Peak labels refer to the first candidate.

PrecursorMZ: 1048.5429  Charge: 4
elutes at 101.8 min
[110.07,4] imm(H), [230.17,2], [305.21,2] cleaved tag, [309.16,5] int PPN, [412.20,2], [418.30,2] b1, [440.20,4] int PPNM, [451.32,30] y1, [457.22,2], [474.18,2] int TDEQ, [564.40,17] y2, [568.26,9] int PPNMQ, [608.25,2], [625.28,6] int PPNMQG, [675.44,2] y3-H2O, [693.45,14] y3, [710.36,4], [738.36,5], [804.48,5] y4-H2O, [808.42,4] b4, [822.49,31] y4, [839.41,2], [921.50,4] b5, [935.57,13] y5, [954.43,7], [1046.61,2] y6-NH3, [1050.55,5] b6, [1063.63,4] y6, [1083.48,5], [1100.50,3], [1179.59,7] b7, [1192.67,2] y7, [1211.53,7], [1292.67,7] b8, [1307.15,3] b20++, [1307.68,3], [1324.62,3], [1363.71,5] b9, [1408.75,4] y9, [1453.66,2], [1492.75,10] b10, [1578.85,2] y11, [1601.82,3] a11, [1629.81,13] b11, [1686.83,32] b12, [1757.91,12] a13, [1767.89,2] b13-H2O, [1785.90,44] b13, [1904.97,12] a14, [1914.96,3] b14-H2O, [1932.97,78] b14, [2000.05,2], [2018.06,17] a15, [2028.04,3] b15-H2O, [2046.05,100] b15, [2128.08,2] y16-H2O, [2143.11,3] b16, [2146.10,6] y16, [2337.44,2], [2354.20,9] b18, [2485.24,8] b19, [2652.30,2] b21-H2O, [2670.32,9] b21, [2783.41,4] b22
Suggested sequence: (tmtpro)-LC(cam)TEIEELAEHGVFLPPNMQGLTDEQIEELK(tmtpro) [near certain]
Modifications: a TMTpro tag on the N-terminus, carbamidomethylation on C2 and a TMTpro tag on K31
Theoretical neutral mass: 4190.1412 Da
Error: +0.3 ppm
Intensity explained: 92%
Backbone bonds with an ion: 26 of 30
Protein match: Cilia- and flagella-associated protein 298 (Cfap298, Q5U3Z0)
Residues the ladder does not order: C2-E4, P17-N18, T23-D24

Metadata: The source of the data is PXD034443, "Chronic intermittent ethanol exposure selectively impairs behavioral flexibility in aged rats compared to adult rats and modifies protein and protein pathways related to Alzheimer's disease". The sample is from Rattus norvegicus. Sample details: material: hippocampus; time: aged (70 weeks old at start); tmt mix: ethanol gavage and water gavage rats; fraction: 19. Protease: trypsin. Analysis was carried out on Q Exactive HF.